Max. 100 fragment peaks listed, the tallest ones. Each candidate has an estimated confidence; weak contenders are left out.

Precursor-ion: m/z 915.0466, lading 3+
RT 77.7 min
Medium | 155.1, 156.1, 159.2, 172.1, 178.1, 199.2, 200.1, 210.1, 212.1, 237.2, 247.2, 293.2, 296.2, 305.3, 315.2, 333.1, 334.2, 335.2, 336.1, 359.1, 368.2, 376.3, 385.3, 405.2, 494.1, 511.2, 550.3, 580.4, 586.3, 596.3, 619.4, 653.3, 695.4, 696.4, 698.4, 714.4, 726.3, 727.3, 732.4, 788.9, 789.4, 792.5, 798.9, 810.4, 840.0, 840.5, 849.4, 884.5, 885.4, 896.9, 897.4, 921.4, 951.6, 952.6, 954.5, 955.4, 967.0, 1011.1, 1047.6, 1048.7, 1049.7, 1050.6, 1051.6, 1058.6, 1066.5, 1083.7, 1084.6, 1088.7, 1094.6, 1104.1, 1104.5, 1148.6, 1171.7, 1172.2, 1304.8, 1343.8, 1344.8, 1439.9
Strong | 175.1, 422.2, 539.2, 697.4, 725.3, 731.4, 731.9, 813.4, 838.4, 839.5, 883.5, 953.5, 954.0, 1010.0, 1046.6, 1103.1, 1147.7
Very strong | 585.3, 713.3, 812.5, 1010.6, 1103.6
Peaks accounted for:
ion	m/z
y1	175.1
y2	335.2
y3	422.2
y4	585.3
y4++	293.2
y5	713.3
y6	812.5
y7	883.5
y8	1046.6
y9	1147.7
y12++	788.9
y13++	839.5
y14++	896.9
y15++	953.5
y16++	1010.0
y17++	1103.1
y18++	1171.7
y21++	1343.8
b2	172.1
b5	539.2
b6	725.3
b7	838.4
b8	951.6
b9	1066.5
b13++	798.9
b14++	849.4
y5-H2O	695.4
b2-NH3	155.1
a6	697.4
a7	810.4
Imm-W	159.2
y4 M+1	586.3
y5 M+1	714.4
b6 M+1	726.3
y6 M+1	813.4
y7 M+1	884.5
b8 M+1	952.6
y8 M+1	1047.6
y9 M+1	1148.6
Candidates, best first:
1) GNDDHWIIDTDYETYAVQYSC(+57.02)R with a sodium ion in place of a proton (+21.982 Da); the site is not settled	good
Precursor neutral mass: 2742.118 Da

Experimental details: Proteins were cut into peptides with trypsin. Peptides were fragmented with HCD. Fragment masses are of low resolution, good to about 0.5 m/z.